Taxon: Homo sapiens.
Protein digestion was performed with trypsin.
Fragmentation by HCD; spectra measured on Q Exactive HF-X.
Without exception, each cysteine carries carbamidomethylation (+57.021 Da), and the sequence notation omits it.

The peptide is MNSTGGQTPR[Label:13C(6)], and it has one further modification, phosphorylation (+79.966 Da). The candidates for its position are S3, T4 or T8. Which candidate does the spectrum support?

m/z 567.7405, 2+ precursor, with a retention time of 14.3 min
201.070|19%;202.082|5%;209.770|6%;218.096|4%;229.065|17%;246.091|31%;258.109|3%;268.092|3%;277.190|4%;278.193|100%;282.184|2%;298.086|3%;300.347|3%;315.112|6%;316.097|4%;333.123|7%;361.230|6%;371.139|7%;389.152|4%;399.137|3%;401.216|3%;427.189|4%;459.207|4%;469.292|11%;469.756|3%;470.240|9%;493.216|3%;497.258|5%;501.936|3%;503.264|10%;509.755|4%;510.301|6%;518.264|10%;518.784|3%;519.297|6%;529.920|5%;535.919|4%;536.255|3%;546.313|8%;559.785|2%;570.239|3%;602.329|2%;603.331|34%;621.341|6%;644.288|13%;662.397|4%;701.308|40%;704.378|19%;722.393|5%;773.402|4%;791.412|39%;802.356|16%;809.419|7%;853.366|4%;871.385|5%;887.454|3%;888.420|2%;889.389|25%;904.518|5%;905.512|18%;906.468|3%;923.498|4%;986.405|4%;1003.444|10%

The modification must be on T8, not on T4, to fit y3 at 459.207, y5 at 644.288 and y6 at 701.308. What is seen for y5 at 644.288, y6 at 701.308 and y7 at 802.356 fits T8 and does not fit S3. The modification lies on T8, hence MNSTGGQT[Phospho]PR[Label:13C(6)].

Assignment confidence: very high
Peak assignments: 202.082 internal NS; 218.096 a2; 229.065 b2-NH3; 246.091 b2; 278.193 y2; 315.112 b3-H2O; 316.097 b3-NH3; 333.123 b3; 361.230 y3-H3PO4; 459.207 y3; 493.216 y9-H2O^2; 546.313 y5-H3PO4; 570.239 y4-NH3; 603.331 y6-H3PO4; 644.288 y5; 701.308 y6; 704.378 y7-H3PO4; 791.412 y8-H3PO4; 802.356 y7; 871.385 y8-H2O; 889.389 y8; 986.405 y9-NH3